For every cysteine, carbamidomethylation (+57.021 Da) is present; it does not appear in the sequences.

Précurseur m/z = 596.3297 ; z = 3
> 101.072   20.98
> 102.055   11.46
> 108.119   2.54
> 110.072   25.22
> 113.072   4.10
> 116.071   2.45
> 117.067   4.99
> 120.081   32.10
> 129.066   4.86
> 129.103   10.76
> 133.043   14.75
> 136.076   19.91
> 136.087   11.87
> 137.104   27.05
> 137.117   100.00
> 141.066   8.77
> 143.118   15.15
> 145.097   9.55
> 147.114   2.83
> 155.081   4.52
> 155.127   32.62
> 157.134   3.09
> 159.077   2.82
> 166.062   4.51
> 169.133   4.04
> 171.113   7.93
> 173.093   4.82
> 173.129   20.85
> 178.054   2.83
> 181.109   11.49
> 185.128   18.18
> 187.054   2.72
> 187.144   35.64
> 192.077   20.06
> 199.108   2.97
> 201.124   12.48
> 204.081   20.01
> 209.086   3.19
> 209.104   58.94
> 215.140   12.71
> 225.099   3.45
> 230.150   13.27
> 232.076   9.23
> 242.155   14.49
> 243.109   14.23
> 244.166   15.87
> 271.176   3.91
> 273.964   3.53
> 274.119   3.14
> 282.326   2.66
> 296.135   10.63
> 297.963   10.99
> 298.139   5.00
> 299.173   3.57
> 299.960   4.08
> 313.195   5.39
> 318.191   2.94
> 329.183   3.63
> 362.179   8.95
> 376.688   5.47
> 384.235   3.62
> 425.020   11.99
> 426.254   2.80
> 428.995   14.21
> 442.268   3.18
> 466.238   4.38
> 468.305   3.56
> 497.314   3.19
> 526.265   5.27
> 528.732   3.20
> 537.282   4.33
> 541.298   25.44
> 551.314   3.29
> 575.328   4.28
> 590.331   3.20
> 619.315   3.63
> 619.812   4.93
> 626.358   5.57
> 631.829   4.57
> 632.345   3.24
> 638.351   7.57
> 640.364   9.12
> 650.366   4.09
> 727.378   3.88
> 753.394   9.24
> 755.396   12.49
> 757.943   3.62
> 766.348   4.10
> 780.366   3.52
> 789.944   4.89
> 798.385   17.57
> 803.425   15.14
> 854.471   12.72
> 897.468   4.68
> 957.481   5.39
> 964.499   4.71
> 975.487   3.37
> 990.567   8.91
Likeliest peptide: AHSIQIM[+15.9949]K[+8.0142]VEEIAASK[+8.0142], 99%
PTMs: oxidation on M7, a heavy SILAC label on K8 and a heavy SILAC label on K16
Elemental formula: C64[13C]12H131N17[15N]4O25S
Theoretical neutral mass: 1785.9630 Da
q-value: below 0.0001
Protein match: Large ribosomal subunit protein eL20 (RPL18A, Q02543)
Order not shown by the fragments: A1-H2, I4-Q5
Fragment ions:
- y1-H2O, 137.117
- b2, 209.104
- y1, 155.127
- immonium H, 110.072
- immonium Q, 101.072
- y2, 242.155
- y8, 854.471
- y7, 755.396
- a2, 181.109
- immonium E, 102.055
- b3, 296.135
- y9, 990.567
- y6, 626.358
- y3, 313.195
- y14++, 789.944
- internal HSIQ, 466.238
- b5, 537.282
- y2-NH3++, 113.072
- b6, 650.366
- internal SIQ, 329.183
- y4, 384.235
- y14-CH4SO++, 757.943
- b7-NH3, 780.366
- b6-H2O, 632.345
- precursor-H2O+++, 590.331
- y5, 497.314
- internal SIQI, 442.268

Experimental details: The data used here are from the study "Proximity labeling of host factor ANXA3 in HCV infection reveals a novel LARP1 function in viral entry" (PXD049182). Recorded for this sample: organism: Homo sapiens; hepatitis C virus; strain: Huh7.5; material: cell lysate streptavidin pull-down; extract: biotinylated proteins, streptavidin enrichment, in-gel trypsin digest. The digestion used trypsin. MS instrument: Q Exactive | fragmentation: HCD.